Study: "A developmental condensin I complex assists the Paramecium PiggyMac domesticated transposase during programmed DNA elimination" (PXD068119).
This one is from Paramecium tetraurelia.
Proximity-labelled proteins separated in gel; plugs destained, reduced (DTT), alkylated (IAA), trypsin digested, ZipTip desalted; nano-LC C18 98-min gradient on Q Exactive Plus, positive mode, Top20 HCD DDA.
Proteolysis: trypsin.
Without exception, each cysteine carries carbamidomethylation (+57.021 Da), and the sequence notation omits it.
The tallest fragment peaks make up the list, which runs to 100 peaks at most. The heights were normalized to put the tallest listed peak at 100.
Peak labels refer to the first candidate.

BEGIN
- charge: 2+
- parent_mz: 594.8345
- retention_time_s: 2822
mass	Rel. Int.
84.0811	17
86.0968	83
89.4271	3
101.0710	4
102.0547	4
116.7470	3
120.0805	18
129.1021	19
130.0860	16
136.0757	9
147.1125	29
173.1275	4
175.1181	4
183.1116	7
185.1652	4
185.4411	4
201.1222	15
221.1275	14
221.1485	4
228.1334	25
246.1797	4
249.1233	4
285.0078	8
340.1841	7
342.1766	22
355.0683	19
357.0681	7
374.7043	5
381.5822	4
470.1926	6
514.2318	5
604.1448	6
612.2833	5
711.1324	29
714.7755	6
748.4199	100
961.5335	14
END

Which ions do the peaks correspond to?
147.1125 [y1 +K], 246.1797 [y2 +V], 748.4199 [y6], 961.5335 [y8 +NV], 228.1334 [b2 +IN], 342.1766 [b3 +N], 129.1021 [y1-H2O], 130.0860 [y1-NH3], 340.1841 [internal-PLE], 84.0811 [imm(K-NH3)], 86.0968 [imm(L/I)], 102.0547 [imm(E)], 136.0757 [imm(Y)]

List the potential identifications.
{"INNVPLEYVK": "98%"}

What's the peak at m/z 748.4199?
The signal at m/z 748.4199 is annotated y6: the last 6 residues (PLEYVK), charge 1+.

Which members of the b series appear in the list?
b2 and b3.

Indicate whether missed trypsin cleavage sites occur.
Zero missed sites.